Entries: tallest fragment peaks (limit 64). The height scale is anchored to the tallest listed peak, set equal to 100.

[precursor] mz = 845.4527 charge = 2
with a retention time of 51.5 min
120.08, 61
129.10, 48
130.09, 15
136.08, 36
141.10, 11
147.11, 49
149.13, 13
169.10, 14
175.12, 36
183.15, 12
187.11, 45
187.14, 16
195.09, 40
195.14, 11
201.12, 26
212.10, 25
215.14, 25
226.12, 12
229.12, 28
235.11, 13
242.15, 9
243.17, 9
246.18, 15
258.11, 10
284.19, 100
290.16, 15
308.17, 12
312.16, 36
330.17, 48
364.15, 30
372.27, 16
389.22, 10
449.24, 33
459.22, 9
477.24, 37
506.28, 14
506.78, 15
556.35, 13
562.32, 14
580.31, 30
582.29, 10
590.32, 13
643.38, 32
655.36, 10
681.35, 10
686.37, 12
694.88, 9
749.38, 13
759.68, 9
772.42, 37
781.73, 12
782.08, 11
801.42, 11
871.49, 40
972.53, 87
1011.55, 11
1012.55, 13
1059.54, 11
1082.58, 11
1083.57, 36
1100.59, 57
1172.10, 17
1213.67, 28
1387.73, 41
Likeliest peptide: LTDFLQTVESGPGVVK (0.99)
Elemental formula: C76H124N18O25 | Theoretical neutral mass: 1688.8985 Da | Mass error: -4.5 ppm | Cleavages seen: 11 of 15 | Organism: Myxococcus xanthus
Peak labels:
972.53  y10
120.08  immonium F
1100.59  y11
147.11  y1
330.17  b3
129.10  y1-H2O
871.49  y9
772.42  y8
477.24  b4
1083.57  y11-NH3
312.16  b3-H2O
449.24  a4
643.38  y7
364.15  internal-TDF
229.12  internal-VE
1213.67  y12
201.12  internal-TV
212.10  internal-GPG
215.14  b2
187.14  a2
130.09  y1-NH3
246.18  y2
562.32  a5
556.35  y6
590.32  b5
1082.58  y11-H2O
801.42  b7-H2O
389.22  internal-FLQ
459.22  b4-H2O
242.15  internal-LQ

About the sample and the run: Sampled organism(s): Myxococcus xanthus DK 1622. The sample: strain: DK1622 derivative. Digestion was done with trypsin. Mass spectrometer used: Q Exactive.